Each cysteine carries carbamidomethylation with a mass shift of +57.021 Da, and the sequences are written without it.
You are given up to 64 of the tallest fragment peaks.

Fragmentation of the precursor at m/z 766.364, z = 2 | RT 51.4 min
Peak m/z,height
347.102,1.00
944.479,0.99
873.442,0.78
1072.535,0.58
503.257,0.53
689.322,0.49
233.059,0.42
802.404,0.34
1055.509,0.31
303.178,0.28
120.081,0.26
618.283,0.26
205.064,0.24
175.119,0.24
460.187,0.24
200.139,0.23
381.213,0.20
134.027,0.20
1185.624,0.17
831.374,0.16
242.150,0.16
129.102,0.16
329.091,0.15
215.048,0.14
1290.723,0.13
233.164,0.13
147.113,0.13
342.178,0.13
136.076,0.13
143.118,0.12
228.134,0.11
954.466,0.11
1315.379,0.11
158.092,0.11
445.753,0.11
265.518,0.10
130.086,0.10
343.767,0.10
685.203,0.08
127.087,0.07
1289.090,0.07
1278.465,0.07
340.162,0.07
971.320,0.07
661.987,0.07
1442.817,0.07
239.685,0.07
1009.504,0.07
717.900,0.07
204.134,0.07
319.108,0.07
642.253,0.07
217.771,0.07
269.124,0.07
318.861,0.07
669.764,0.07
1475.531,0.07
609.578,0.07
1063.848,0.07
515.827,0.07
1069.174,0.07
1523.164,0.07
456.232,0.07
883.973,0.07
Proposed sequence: CAN(+0.98)LQAAIADAEQR
Estimated confidence: almost certain
Next best: nothing close
PTMs: deamidation on N3
Chemical formula: C61H102N20O24S
Calculated mass: 1530.7097 Da
Intensity explained: 57%
Bond coverage: 10 of 13
Observed mass: 1530.713 Da
Stretches of unproven order: C1-N3, A11-E12
Peak labels: 158.092 y1-NH3, 175.119 y1, 242.150 int. LQ, 303.178 y2, 319.108 a3, 329.091 b3-H2O, 347.102 b3, 460.187 b4, 503.257 y4, 618.283 y5, 642.253 b6-NH3, 689.322 y6, 802.404 y7, 873.442 y8, 944.479 y9, 1055.509 y10-NH3, 1072.535 y10, 1185.624 y11

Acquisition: The biological source of the sample is Homo sapiens. Fragmentation was done with HCD.